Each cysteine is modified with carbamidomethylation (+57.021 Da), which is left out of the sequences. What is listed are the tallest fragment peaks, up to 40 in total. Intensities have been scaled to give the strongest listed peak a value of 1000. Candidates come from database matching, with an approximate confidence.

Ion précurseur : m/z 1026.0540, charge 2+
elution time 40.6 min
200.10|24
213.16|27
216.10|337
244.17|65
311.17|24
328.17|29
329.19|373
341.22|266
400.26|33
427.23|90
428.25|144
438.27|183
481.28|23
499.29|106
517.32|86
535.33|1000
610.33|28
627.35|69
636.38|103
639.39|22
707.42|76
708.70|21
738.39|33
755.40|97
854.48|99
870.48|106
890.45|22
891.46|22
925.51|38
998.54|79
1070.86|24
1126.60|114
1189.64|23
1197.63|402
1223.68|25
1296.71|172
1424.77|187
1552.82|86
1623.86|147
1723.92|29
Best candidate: SQLVAQQVAQQYATPPPPK
Estimated confidence: 0.99
Chemical formula: C92H147N25O28
Error: +4.2 ppm
Share of listed intensity explained: 94%
Cleavages seen: 16 of 18
Fragment annotation:
ion	m/z
internal AQ	200.10
internal LV	213.16
b2	216.10
y2	244.17
b3-H2O	311.17
internal AQQ	328.17
b3	329.19
y3	341.22
a4	400.26
internal VAQQ	427.23
b4	428.25
y4	438.27
b5-H2O	481.28
b5	499.29
y5	535.33
b6	627.35
y6	636.38
y7	707.42
b7-NH3	738.39
b7	755.40
b8	854.48
y8	870.48
b9	925.51
y9	998.54
y10	1126.60
y11	1197.63
y12	1296.71
y13	1424.77
y14	1552.82
y15	1623.86

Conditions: Sample source (organism): Homo sapiens. Fragment ions were generated by HCD.